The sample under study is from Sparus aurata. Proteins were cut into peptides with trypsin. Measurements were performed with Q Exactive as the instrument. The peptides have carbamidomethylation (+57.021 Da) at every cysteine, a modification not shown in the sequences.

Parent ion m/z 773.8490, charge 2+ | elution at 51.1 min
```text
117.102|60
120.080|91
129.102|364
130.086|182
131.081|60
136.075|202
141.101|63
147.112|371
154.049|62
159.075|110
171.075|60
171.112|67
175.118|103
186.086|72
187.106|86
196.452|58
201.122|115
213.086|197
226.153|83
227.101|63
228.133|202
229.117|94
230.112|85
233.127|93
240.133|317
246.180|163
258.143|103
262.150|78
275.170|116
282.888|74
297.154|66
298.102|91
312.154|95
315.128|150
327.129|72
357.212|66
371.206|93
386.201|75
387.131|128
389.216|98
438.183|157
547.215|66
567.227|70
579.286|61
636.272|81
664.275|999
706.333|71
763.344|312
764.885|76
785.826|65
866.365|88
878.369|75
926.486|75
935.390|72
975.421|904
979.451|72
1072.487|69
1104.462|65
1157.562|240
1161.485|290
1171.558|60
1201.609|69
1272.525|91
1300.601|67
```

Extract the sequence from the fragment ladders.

The neutral mass calculated from the precursor m/z 773.8490 and charge 2+ is 1545.683 Da.

y ions: C-terminus first, starting mass water plus a proton (19.018):
y1 147.112: +128.094 = K
y3 438.183: +291.071 = a gap consistent with C(+57.02) + M
y4 567.227: +129.044 = E
y5 664.275: +97.048 = P
y6 763.344: +99.069 = V
y7 878.369: +115.025 = D
y8 975.421: +97.052 = P
y9 1104.462: +129.041 = E
y10 1161.485: +57.023 = G
MH+ exceeds the last y ion by 385.21, corresponding to residues not identified by this step

b series, read from the N-terminus, beginning at a proton (1.007):
b2 159.075: +158.068 = a gap consistent with A + S, or G + T
b3 258.143: +99.068 = V
b4 386.201: +128.058 = Q

Partial sequence: <158.068>VQGEPDVPE<291.071>K.

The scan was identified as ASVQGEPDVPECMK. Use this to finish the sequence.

AS weighs 158.069, for the gap of 158.068.
C(+57.02)M weighs 291.071, for the gap of 291.071.
The peptide's calculated mass is 1545.680 Da.

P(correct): 99%
Peak assignments: 664.28 y5 | 975.42 y8 | 147.11 y1 | 129.10 y1-H2O | 240.13 b3-H2O | 763.34 y6 | 1161.49 y10 | 228.13 internal VQ | 213.09 internal PD | 130.09 y1-NH3 | 438.18 y3 | 315.13 internal QGE | 387.13 internal PEC | 159.08 b2 | 258.14 b3 | 312.15 internal PDV | 1272.53 y11-NH3 | 187.11 internal SV | 636.27 y11-H2O²⁺ | 386.20 b4 | 878.37 y7 | 186.09 internal QG | 567.23 y4 | 1104.46 y9 | 227.10 internal EP | 131.08 a2
Probably co-isolated: KPYPDDENLVEVK, charge 2, m/z 773.39; its peaks: 226.15 b2 | 246.18 y2 | 389.22 b3 | 1072.49 b9 | 1157.56 y10 | 1171.56 b10 | 1300.60 b11